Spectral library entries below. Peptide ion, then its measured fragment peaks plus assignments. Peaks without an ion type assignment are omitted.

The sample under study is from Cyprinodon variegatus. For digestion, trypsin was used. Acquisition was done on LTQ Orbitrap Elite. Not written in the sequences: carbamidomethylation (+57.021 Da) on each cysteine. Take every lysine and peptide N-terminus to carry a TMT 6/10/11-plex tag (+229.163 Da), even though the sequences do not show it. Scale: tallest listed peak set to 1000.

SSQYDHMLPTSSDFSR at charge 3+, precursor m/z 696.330
[
110.071 Th, 671 = imm. H
120.081 Th, 36 = imm. F
136.076 Th, 120 = imm. Y
158.092 Th, 20 = y1-NH3
171.113 Th, 32 = int. PT-CO
175.119 Th, 63 = y1
199.109 Th, 25 = int. PT
225.099 Th, 47 = int. DH-CO
230.170 Th, 175 = intact tag
235.108 Th, 21 = int. FS
245.125 Th, 36 = y2-NH3
253.093 Th, 20 = int. DH
262.151 Th, 27 = y2
290.099 Th, 23 = int. SSD
317.203 Th, 29 = b1
404.235 Th, 54 = b2
409.219 Th, 156 = y3
488.197 Th, 54 = int. PTSSD
504.300 Th, 50 = a3
532.293 Th, 194 = b3
698.314 Th, 49 = y6
799.361 Th, 51 = y7
810.383 Th, 1000 = b5
878.397 Th, 36 = y8-H2O
896.411 Th, 339 = y8
919.446 Th, 202 = a6
947.439 Th, 295 = b6
1009.493 Th, 109 = y9
1140.529 Th, 50 = y10
]
ID confidence: very strong, 99%